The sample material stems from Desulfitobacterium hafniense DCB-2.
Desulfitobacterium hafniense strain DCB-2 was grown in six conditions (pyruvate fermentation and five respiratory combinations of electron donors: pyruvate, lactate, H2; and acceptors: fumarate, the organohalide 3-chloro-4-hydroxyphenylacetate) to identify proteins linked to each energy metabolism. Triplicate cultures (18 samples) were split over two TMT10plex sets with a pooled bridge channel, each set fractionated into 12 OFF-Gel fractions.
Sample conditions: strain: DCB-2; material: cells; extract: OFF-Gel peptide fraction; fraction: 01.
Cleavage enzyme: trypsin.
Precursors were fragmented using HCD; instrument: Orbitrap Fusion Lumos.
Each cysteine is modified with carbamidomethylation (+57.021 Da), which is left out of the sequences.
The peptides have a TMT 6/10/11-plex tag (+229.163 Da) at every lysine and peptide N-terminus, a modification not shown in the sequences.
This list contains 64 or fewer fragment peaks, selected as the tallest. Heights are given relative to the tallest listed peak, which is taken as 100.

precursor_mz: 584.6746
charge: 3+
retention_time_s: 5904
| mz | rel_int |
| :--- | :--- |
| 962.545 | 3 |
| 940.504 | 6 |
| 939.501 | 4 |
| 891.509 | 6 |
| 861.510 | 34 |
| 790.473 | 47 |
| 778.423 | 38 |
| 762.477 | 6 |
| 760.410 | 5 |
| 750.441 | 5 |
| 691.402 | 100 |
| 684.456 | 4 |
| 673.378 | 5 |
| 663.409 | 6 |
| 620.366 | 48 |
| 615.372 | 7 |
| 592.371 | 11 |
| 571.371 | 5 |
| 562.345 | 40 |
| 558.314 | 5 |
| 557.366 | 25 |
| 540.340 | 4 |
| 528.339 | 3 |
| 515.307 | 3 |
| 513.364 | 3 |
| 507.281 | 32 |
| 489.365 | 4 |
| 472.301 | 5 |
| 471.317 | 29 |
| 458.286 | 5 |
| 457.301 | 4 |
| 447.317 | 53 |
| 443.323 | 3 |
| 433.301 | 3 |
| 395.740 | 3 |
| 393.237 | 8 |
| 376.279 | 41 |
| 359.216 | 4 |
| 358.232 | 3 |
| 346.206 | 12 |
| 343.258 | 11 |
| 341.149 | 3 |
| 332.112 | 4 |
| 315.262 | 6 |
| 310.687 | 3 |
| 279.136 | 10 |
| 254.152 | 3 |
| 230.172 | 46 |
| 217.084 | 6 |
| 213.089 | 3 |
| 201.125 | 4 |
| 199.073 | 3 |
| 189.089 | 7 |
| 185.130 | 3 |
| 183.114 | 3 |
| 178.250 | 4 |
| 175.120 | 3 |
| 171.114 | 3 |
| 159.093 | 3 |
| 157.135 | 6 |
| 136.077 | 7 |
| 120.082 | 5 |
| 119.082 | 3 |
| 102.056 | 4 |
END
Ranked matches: {"YNLAVALSEDAK": 0.99}
Explained intensity: 74% | From protein: Extracellular solute-binding protein family 5 (Dhaf_1271, B8G1B3) | Location: 381-392 | Species: Desulfitobacterium hafniense | Neutral mass: 1751.002 Da
What each peak is: {"imm E": 102.056, "imm Y": 136.077, "LA-CO internal": 157.135, "AV internal": 171.114, "LS-H2O internal": 183.114, "LA internal": 185.130, "SE-CO internal": 189.089, "SE-H2O internal": 199.073, "LS internal": 201.125, "SE internal": 217.084, "tag ion": 230.172, "SED internal": 332.112, "y1": 376.279, "b1": 393.237, "y2": 447.317, "b2": 507.281, "y9-NH3++": 558.314, "y3": 562.345, "a3": 592.371, "b3": 620.366, "a4": 663.409, "y4-H2O": 673.378, "b4": 691.402, "y5-H2O": 760.410, "a5": 762.477, "y5": 778.423, "b5": 790.473, "b6": 861.510, "y6": 891.509, "y7": 962.545}